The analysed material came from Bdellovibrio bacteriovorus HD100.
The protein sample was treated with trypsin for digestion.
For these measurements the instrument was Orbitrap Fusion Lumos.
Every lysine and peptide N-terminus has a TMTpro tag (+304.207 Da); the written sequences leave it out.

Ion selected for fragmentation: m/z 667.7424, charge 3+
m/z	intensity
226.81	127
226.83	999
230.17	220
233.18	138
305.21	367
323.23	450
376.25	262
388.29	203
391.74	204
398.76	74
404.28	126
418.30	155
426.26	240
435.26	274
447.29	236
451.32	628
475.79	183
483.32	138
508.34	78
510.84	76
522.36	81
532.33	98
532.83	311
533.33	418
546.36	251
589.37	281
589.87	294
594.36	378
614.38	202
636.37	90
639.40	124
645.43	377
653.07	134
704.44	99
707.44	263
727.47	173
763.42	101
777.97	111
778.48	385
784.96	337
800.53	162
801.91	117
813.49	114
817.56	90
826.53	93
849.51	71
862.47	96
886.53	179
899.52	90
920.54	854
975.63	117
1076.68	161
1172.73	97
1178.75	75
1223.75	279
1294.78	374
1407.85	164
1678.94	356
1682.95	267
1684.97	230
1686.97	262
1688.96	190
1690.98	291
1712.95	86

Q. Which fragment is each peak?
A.
whole tag: 305.21
b1: 376.25
b2: 447.29
y1: 451.32
b3: 594.36
y10++: 704.44
b4: 707.44
y11++: 777.97
b5: 778.48
y4-NH3: 800.53
y12++: 813.49
y4: 817.56
y6: 975.63
y7: 1076.68
y8: 1223.75
y9: 1294.78
y10: 1407.85

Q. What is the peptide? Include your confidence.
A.
1) AAFIAFTGTPIRK (99%)

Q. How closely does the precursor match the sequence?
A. By calculation the m/z is 667.7429, which means an error of -0.7 ppm.